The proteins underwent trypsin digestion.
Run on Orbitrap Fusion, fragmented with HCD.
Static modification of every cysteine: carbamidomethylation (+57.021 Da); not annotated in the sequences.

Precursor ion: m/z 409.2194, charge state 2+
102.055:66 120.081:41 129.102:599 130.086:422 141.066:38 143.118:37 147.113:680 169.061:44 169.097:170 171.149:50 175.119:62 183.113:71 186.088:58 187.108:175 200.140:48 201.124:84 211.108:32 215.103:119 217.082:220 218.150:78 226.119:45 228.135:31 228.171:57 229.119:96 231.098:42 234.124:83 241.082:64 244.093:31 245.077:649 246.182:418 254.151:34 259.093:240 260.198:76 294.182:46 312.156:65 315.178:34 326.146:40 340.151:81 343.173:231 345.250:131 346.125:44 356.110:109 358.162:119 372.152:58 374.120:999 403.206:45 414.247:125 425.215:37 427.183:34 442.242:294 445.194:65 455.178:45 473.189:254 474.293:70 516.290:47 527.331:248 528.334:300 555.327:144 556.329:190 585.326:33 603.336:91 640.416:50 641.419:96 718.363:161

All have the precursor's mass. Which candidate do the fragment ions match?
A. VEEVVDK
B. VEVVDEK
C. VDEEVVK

C
For the b and y ions, the match counts are 4 for A, 3 for B and 8 for C.

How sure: almost certain, 99%
Peak labels: 147.113 [y1] | 246.182 [y2] | 345.250 [y3] | 474.293 [y4] | 603.336 [y5] | 718.363 [y6] | 215.103 [b2] | 473.189 [b4] | 129.102 [y1-H2O] | 130.086 [y1-NH3] | 228.171 [y2-H2O] | 585.326 [y5-H2O] | 455.178 [b4-H2O] | 187.108 [a2] | 445.194 [a4] | 340.151 [int EEV-H2O] | 356.110 [int DEE-H2O] | 358.162 [int EEV] | 374.120 [int DEE] | 102.055 [imm. E]